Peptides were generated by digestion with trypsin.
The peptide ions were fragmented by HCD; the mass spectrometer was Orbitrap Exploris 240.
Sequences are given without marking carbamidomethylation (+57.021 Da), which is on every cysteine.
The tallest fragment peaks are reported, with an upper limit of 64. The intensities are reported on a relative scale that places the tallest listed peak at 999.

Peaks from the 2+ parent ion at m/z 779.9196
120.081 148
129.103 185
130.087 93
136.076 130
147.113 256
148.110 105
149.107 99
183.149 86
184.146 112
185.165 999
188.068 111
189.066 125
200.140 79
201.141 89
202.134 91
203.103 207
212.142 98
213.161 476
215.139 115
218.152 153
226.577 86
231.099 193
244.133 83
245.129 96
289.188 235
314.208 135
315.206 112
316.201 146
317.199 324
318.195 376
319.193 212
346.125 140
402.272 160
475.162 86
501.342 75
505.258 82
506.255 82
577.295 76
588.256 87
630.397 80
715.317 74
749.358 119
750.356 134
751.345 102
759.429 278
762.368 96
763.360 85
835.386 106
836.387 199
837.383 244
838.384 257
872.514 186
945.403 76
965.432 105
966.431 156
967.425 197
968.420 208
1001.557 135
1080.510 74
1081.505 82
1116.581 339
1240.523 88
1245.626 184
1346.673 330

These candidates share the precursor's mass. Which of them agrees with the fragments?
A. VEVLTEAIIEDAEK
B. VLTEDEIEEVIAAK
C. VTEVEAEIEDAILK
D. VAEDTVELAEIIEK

B: VLTEDEIEEVIAAK. Matching b and y ions: 1 for A, 13 for B, 2 for C and 1 for D.

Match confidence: near certain
Peaks accounted for: 185.17 (a2), 213.16 (b2), 1116.58 (y10), 1346.67 (y12), 759.43 (y7), 147.11 (y1), 289.19 (y3), 872.51 (y8), 129.10 (y1-H2O), 1245.63 (y11), 402.27 (y4), 218.15 (y2), 346.13 (int(TED)), 314.21 (b3), 1001.56 (y9), 130.09 (y1-NH3), 200.14 (y2-H2O), 501.34 (y5)